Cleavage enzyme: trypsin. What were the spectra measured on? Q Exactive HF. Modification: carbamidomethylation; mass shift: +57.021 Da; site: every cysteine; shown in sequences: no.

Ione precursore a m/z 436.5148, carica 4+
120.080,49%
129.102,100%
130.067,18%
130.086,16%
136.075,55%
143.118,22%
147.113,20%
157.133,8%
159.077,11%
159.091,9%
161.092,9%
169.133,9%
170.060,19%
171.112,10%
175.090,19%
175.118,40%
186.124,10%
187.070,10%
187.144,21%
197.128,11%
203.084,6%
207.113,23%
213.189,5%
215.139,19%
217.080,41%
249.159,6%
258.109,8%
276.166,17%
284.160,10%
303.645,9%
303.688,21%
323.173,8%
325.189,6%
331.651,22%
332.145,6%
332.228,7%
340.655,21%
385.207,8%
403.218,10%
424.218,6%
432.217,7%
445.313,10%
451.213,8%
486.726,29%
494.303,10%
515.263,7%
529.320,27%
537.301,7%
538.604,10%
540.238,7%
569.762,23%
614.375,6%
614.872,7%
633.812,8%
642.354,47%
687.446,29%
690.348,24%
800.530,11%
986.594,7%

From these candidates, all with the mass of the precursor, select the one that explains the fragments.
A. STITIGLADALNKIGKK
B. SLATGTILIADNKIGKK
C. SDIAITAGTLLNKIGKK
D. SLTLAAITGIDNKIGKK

STITIGLADALNKIGKK, labeled A.

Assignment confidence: 0.99
Fragment assignments:
ion	m/z
y1	147.113
y3	332.228
y4	445.313
y6	687.446
y7	800.530
y9	986.594
y10++	529.320
y12++	614.375
b4	403.218
y1-H2O	129.102
y1-NH3	130.086
b3-H2O	284.160
b4-H2O	385.207
a2	161.092
y12++ isotope	614.872